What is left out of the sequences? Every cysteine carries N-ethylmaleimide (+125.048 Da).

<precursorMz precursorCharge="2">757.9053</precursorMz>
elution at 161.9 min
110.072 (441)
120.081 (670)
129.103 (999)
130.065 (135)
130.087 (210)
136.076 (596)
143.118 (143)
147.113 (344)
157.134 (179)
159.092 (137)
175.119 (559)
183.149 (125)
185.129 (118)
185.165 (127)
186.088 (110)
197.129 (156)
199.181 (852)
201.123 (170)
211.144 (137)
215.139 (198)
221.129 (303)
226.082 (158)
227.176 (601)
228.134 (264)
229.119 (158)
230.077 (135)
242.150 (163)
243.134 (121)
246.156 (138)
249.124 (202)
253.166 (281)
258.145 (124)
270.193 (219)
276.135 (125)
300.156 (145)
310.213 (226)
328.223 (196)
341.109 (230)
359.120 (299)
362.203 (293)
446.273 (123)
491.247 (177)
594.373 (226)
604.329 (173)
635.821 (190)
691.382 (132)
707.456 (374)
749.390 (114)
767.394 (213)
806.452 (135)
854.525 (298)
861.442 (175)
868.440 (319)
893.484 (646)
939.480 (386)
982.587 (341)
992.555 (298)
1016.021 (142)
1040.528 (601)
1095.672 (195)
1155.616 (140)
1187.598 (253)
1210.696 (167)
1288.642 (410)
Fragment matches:
| m/z | ion |
|---|---|
| 129.103 | y_1-H2O |
| 199.181 | a_2 |
| 120.081 | immonium F |
| 893.484 | b_8-H2O |
| 227.176 | b_2 |
| 1040.528 | y_9 |
| 136.076 | immonium Y |
| 1288.642 | y_11 |
| 939.480 | y_8 |
| 147.113 | y_1 |
| 868.440 | y_7 |
| 221.129 | internal-TF-CO |
| 362.203 | y_3 |
| 1187.598 | y_10 |
| 310.213 | b_3-H2O |
| 767.394 | y_6 |
| 130.087 | y_1-NH3 |
| 249.124 | internal-TF |
| 215.139 | internal-LT |
| 328.223 | b_3 |
| 635.821 | y_11-H2O++ |
| 491.247 | y_4 |
| 604.329 | y_5 |
| 197.129 | internal-LT-H2O |
| 258.145 | y_2-NH3 |
| 243.134 | internal-LE |
| 749.390 | parent-NH3++ |
Peptide candidates:
  LLTFTATYLESQK, probability 99%
Formula: C70H111N15O22
Error: -4.5 ppm
Explained intensity: 56%
Measured neutral mass: 1513.796 Da

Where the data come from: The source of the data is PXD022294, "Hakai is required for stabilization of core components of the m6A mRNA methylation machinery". Species: Drosophila melanogaster. Conditions of this sample: strain: S2R+; material: cells; genotype: control knockdown (lacZ dsRNA). Digestion of the proteins employed trypsin. The fragmentation method was HCD, and the measurements were made on Q Exactive Plus.